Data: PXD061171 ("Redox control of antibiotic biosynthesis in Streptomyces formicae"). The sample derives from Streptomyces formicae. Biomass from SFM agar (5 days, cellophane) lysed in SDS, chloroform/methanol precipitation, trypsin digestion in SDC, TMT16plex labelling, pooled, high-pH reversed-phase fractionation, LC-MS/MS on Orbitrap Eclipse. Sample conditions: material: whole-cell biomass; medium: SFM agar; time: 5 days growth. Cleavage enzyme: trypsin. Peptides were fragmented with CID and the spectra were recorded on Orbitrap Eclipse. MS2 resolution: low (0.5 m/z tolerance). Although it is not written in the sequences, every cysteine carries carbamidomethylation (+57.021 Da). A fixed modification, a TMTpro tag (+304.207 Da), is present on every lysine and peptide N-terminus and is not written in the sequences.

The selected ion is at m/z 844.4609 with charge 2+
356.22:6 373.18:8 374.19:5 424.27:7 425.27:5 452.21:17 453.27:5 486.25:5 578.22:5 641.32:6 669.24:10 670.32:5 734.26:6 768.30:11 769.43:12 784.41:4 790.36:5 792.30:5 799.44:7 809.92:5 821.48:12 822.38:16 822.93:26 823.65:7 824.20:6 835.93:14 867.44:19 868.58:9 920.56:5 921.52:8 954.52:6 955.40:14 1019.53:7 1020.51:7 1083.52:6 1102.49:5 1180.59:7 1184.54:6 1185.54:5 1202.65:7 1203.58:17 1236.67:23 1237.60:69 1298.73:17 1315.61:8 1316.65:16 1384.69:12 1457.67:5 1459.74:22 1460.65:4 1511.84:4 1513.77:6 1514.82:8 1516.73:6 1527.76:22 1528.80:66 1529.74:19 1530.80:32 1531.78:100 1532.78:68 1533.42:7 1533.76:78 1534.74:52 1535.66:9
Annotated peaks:
373.18  y(3)+
486.25  y(4)+
734.26  y(6)+
821.48  y(7)+
920.56  y(8)+
1019.53  y(9)+
1236.67  y(11)+
452.21  b(1)+
669.24  b(3)+
768.30  b(4)+
867.44  b(5)+
954.52  b(6)+
1202.65  b(8)+
1315.61  b(9)+
1513.77  b(11)+
356.22  y(3)-NH3+
1083.52  b(7)-H2O+
1184.54  b(8)-H2O+
424.27  a(1)+
641.32  a(3)+
1384.69  a(10)+
453.27  b(1)+ isotope
670.32  b(3)+ isotope
868.58  b(5)+ isotope
1185.54  b(8)-H2O+ isotope
Hits:
1. FGCVVSFTLPTR | highly likely, 90%
Theoretical neutral mass: 1686.9088 Da